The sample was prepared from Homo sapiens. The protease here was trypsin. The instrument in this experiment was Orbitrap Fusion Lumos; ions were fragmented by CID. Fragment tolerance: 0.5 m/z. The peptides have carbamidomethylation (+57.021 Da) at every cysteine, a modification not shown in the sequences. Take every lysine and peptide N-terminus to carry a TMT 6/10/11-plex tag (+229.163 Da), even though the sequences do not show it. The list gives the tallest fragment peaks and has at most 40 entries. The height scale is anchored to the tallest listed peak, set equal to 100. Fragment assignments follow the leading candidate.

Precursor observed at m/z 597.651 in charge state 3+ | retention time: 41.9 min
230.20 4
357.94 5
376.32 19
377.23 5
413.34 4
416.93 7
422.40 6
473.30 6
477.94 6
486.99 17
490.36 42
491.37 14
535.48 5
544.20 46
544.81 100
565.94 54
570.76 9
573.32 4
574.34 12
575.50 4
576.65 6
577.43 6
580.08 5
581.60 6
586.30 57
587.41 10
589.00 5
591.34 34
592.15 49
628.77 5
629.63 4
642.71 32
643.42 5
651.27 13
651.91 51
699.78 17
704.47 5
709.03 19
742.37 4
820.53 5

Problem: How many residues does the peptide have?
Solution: A total of 11 residues.

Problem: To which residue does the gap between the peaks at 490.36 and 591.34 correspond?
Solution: A gap of 100.98 fits threonine (T), residue mass 101.05.

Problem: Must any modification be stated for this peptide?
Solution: Yes, it has oxidation on M2.

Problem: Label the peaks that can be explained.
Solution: 376.32 (y1+), 377.23 (y1+ M+1), 422.40 (b5++), 473.30 (y2-NH3+), 486.99 (b6++), 490.36 (y2+), 491.37 (y2+ M+1), 544.20 (b7++), 574.34 (y3-NH3+), 575.50 (y3-NH3+ M+1), 591.34 (y3+), 651.27 (b9++), 699.78 (b10-H2O++ or b10-NH3++), 704.47 (y4+), 742.37 (b4+)

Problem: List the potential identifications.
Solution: HM[Oxidation]DITEDLTNK
Confidence: secure

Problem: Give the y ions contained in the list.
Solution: y1, y2, y3 and y4.

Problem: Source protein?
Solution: Nucleosome-remodeling factor subunit BPTF (BPTF, Q12830), residues 530 to 540.

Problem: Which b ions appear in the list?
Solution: b4, b5, b6, b7 and b9.

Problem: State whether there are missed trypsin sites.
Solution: Missed sites: 0.